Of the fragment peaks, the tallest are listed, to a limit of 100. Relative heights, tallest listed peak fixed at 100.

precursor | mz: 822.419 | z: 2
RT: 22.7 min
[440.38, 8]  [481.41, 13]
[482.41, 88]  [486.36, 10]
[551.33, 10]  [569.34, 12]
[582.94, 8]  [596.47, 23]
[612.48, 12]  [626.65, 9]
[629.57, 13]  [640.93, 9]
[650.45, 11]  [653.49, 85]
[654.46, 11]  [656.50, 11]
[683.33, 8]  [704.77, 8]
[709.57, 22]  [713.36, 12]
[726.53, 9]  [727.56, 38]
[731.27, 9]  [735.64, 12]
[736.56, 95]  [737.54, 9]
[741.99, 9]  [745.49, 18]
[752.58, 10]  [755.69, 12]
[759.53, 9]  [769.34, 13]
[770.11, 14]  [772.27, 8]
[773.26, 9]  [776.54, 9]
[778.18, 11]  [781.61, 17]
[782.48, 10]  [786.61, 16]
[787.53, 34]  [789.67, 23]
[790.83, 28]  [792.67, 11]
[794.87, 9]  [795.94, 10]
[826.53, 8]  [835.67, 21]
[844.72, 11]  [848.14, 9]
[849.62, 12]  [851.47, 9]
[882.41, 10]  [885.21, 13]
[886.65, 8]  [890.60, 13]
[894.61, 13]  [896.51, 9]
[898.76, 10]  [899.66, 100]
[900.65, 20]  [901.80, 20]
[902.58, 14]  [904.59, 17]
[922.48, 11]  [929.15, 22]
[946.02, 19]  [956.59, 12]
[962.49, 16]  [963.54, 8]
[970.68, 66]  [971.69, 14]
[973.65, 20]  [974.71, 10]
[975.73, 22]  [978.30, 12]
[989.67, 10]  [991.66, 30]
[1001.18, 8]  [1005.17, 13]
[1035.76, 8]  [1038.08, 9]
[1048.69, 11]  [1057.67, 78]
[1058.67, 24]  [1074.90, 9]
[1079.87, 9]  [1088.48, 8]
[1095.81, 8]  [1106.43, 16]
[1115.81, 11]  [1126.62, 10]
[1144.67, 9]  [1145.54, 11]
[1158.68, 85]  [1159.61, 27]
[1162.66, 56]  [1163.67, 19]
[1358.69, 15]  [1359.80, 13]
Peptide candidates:
1. VTADVTSAVM[Oxidation]GNPVTR[Label:13C(6)15N(4)]: 99%
PTMs: oxidation on M10 and a heavy SILAC label on R16; Chemical formula: C61[13C]6H116N16[15N]4O25S; Monoisotopic mass: 1642.8224 Da; Intensity explained: 47%; Backbone bonds with an ion: 9 of 15; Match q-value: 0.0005; Protein match: SCY1-like protein 2 (Scyl2, Q8CFE4); Location: 15-30; Species: Mus musculus; Precursor neutral mass: 1642.823 Da; Residues the ladder does not order: V1-D4, V9-M10, P13-V14, T15-R16
Peak identities: {"y4+": 482.41, "y5+": 596.47, "y6+": 653.49, "y8+": 899.66, "y9+": 970.68, "y10+": 1057.67, "y11+": 1158.68, "y12++": 629.57, "b5+": 486.36, "b8+": 745.49, "b10+": 991.66, "b11+": 1048.69, "b12+": 1162.66, "b14+": 1358.69, "b6-H2O+": 569.34, "b7-H2O+": 656.50, "b8-H2O+": 727.56, "b9-H2O+": 826.53, "b12-H2O+": 1144.67, "y6+ 13C": 654.46, "y8+ 13C": 900.65, "y9+ 13C": 971.69, "y10+ 13C": 1058.67, "y11+ 13C": 1159.61, "b12+ 13C": 1163.67, "b14+ 13C": 1359.80}

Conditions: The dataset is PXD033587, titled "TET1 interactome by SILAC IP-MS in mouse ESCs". Sample species: Mus musculus. Experimental condition: material: embryonic stem cells; silac mix: empty vector IP (light) vs Tet1 FLAG IP (heavy). The proteins were cleaved with trypsin. Instrument: LTQ Orbitrap Velos, CID. Fragment m/z values are accurate only to about 0.5.